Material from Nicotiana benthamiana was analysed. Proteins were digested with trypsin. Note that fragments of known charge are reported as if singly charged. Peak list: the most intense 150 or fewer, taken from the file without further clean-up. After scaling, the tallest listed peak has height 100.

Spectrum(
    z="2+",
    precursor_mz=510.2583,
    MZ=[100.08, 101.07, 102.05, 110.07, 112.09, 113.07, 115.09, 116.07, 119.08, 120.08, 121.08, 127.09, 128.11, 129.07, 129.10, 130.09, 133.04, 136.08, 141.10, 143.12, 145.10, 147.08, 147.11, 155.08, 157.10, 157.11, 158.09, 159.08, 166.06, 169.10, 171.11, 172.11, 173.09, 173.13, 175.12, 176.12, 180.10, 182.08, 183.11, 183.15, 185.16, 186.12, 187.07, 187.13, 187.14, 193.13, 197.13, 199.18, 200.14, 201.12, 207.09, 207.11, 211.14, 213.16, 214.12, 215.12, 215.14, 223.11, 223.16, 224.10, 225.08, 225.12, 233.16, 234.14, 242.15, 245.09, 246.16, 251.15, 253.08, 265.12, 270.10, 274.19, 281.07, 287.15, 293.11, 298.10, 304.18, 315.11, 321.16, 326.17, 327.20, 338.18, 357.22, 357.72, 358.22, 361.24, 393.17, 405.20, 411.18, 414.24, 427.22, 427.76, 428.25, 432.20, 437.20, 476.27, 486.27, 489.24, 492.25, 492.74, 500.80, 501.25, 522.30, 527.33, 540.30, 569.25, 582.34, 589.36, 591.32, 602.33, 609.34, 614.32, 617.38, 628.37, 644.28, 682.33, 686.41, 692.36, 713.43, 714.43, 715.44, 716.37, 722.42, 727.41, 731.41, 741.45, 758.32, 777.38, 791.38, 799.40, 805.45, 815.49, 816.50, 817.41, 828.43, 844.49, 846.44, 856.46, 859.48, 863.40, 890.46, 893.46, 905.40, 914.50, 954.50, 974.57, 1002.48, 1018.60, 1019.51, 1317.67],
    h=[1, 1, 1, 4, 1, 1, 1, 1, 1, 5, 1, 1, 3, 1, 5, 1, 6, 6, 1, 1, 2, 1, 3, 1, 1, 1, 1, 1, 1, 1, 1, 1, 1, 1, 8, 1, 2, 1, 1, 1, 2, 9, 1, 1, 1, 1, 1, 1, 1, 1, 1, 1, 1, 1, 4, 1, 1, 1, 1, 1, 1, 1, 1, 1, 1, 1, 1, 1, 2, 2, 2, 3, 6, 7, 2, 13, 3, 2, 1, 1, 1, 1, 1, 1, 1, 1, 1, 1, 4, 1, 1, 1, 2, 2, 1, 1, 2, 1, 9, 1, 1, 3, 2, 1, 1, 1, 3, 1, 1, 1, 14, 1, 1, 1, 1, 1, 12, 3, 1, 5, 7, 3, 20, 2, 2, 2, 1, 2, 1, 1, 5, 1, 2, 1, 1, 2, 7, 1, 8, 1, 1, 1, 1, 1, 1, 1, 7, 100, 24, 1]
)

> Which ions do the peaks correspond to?
y1	175.12
y2	338.18
y4	522.30
y5	609.34
y6	722.42
y7	859.48
b2	298.10
b3	411.18
b5	569.25
b6	682.33
y1-H2O	157.11
y1-NH3	158.09
y2-NH3	321.16
b3-H2O	393.17
a1	133.04
a2	270.10
precursor-H2O^2	501.25
precursor	1019.51
imm. H	110.07
imm. R-NH3	112.09
imm. Y	136.08
y1+i	176.12

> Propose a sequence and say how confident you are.
C(+57.02)HLSALYR
Conf.: 0.99
Close rivals: none in contention

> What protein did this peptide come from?
Intron-binding protein aquarius isoform X1 (LOC104213116, A0A1U7UXT2, Nicotiana sylvestris), residues 342 to 349; number of other genes with the same peptide: 2.

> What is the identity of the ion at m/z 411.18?
The ion observed at m/z 411.18 is b3. It represents the first 3 residues (CHL), charge 1+.

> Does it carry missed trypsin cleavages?
Missed cleavages: none.

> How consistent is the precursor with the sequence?
Error in ppm: +0.2 (calculated m/z 510.2582).